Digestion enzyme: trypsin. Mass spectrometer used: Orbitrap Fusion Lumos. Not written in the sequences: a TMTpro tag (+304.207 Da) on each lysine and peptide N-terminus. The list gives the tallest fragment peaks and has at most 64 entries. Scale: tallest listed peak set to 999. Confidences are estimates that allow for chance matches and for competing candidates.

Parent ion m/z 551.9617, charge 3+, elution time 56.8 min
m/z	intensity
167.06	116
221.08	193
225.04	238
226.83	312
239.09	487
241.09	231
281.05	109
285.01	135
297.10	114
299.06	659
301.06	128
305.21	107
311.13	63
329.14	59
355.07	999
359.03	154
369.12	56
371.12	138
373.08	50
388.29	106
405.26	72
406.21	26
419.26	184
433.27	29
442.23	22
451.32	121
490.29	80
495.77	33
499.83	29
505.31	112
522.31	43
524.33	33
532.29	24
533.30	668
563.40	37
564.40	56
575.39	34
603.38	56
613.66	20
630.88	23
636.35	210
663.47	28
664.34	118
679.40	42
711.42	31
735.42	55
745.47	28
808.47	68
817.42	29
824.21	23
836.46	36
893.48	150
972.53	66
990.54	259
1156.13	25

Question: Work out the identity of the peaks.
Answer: 305.21 is intact tag | 419.26 is b1 | 495.77 is y9²⁺ | 505.31 is a2 | 522.31 is y4 | 533.30 is b2 | 636.35 is y5 | 664.34 is b3 | 735.42 is y6 | 836.46 is y7 | 893.48 is y8 | 972.53 is y9-H2O | 990.54 is y9

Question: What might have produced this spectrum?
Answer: NNMPGTVNYALR - confident

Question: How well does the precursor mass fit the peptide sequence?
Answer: Compared with the calculated m/z (551.9616), the error amounts to +0.2 ppm.